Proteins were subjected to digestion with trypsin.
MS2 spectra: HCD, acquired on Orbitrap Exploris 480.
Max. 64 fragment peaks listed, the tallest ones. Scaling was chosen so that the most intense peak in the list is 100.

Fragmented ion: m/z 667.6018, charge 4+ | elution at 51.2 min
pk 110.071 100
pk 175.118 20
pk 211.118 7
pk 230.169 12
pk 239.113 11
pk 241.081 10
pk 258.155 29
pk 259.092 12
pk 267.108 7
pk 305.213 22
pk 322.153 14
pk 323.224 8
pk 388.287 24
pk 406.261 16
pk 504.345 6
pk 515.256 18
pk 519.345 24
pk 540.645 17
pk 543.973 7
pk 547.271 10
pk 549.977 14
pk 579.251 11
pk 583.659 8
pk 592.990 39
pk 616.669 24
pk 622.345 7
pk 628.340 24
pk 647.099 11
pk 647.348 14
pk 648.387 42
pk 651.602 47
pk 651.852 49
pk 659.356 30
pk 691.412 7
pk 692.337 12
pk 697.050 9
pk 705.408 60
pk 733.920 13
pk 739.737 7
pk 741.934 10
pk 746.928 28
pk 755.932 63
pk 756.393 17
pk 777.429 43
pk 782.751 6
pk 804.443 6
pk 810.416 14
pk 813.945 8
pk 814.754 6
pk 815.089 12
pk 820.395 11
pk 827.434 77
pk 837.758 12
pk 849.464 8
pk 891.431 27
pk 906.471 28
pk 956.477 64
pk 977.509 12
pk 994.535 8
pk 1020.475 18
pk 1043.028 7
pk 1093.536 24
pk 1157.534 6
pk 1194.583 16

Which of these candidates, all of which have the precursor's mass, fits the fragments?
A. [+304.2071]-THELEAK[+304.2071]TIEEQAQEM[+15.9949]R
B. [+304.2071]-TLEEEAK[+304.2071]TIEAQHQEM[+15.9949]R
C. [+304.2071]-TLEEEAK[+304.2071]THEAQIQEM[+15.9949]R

Select C ([+304.2071]-TLEEEAK[+304.2071]THEAQIQEM[+15.9949]R).

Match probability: 99%
Assigned peaks: {"110.07": "immonium H", "175.12": "y1", "211.12": "internal TH-CO", "239.11": "internal TH", "241.08": "internal EE-H2O", "258.16": "y2-CH4SO", "259.09": "internal EE", "267.11": "internal HE", "305.21": "intact tag", "322.15": "y2", "406.26": "b1", "504.35": "internal AK[+304.2071]", "515.26": "y4-CH4SO", "519.35": "b2", "549.98": "b9+++", "579.25": "y4", "592.99": "b10+++", "616.67": "b11+++", "628.34": "y5-CH4SO", "648.39": "b3", "651.60": "prec-CH4SO++++", "651.85": "prec-CH4SO++++ isotope", "659.36": "b12+++", "692.34": "y5", "697.05": "b13+++", "705.41": "b7++", "739.74": "b14+++", "746.93": "b8-H2O++", "755.93": "b8++", "756.39": "y6-CH4SO", "777.43": "b4", "782.75": "b15+++", "820.40": "y6", "827.43": "y7-CH4SO", "891.43": "y7", "906.47": "b5", "956.48": "y8-CH4SO", "977.51": "b6", "1020.48": "y8", "1093.54": "y9-CH4SO", "1157.53": "y9", "1194.58": "y10-CH4SO"}